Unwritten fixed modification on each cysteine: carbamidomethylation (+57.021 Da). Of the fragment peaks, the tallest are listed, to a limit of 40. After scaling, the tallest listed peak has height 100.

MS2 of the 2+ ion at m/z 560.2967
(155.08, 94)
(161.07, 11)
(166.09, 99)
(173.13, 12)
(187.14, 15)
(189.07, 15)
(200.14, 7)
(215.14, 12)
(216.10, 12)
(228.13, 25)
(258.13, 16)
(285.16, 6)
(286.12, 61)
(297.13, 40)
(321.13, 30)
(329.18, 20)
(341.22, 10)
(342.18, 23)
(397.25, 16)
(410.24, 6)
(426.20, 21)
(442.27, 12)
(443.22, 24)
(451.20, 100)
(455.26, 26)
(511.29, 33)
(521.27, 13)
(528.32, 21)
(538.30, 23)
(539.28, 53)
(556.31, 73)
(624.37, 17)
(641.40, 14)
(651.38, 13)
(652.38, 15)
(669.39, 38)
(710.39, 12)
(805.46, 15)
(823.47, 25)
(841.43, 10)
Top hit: ITGGLNIPGMF
Reliability: 0.99
Close rivals: -
Modifications: none; Monoisotopic mass: 1118.5794 Da; Precursor error: -0.5 ppm; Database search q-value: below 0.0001
What each peak is:
(155.08, 94) "internal-PG"
(161.07, 11) "internal-GM-CO"
(166.09, 99) "y1"
(173.13, 12) "?"
(187.14, 15) "a2"
(189.07, 15) "internal-GM"
(200.14, 7) "internal-LN-CO"
(215.14, 12) "b2"
(216.10, 12) "internal-TGG"
(228.13, 25) "internal-LN"
(258.13, 16) "?"
(285.16, 6) "internal-GLN"
(286.12, 61) "internal-PGM"
(297.13, 40) "y2"
(321.13, 30) "?"
(329.18, 20) "b4"
(341.22, 10) "internal-LNI"
(342.18, 23) "internal-GGLN"
(397.25, 16) "?"
(410.24, 6) "?"
(426.20, 21) "?"
(442.27, 12) "b5"
(443.22, 24) "?"
(451.20, 100) "y4"
(455.26, 26) "?"
(511.29, 33) "?"
(521.27, 13) "?"
(528.32, 21) "a6"
(538.30, 23) "b6-H2O"
(539.28, 53) "b6-NH3"
(556.31, 73) "b6"
(624.37, 17) "?"
(641.40, 14) "a7"
(651.38, 13) "b7-H2O"
(652.38, 15) "?"
(669.39, 38) "b7"
(710.39, 12) "?"
(805.46, 15) "b9-H2O"
(823.47, 25) "b9"
(841.43, 10) "?"

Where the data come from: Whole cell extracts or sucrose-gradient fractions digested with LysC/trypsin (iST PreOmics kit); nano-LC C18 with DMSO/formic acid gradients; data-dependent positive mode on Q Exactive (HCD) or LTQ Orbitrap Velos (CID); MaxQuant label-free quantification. Sample conditions: organism: Bdellovibrio bacteriovorus; material: cells; extract: whole cell extract; method: Q Exactive, HCD, 120 min gradient. The peptides result from digestion with trypsin. Peptide fragmentation: HCD.